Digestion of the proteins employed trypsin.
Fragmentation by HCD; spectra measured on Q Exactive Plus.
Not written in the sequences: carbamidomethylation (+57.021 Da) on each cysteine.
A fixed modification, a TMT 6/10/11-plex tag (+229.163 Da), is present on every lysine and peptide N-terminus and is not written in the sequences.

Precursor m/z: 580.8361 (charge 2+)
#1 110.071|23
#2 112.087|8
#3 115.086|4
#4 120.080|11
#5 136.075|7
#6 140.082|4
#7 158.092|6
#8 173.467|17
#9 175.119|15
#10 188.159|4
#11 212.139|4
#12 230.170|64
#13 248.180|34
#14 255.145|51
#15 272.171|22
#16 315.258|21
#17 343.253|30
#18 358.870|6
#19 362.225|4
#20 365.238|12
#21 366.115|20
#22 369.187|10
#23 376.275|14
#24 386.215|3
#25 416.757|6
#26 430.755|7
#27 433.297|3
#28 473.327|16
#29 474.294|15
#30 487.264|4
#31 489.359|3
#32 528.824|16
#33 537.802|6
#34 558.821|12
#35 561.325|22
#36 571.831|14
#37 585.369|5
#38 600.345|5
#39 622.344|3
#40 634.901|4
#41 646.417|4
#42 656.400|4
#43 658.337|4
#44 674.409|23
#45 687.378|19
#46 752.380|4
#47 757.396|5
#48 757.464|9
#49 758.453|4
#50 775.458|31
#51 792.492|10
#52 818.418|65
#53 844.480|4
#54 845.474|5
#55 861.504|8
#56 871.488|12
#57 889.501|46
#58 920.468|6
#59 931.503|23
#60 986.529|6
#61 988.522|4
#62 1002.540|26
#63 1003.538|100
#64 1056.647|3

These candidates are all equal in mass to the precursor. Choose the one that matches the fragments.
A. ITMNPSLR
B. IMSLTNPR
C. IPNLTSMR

B (IMSLTNPR). Matched b and y ions stand at 3 for A, 13 for B and 3 for C.

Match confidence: almost certain, 99%
Annotated peaks:
- imm R-NH3, 112.087
- y(1)-NH3, 158.092
- y(1), 175.119
- intact tag, 230.170
- y(2)-NH3, 255.145
- y(2), 272.171
- a(1), 315.258
- b(1), 343.253
- y(3)-NH3, 369.187
- y(3), 386.215
- b(2), 474.294
- y(4), 487.264
- b(3), 561.325
- prec-H2O^2, 571.831
- y(5), 600.345
- a(4), 646.417
- b(4)-H2O, 656.400
- b(4), 674.409
- y(6), 687.378
- b(5), 775.458
- y(7), 818.418
- a(6), 861.504
- b(6)-H2O, 871.488
- b(6), 889.501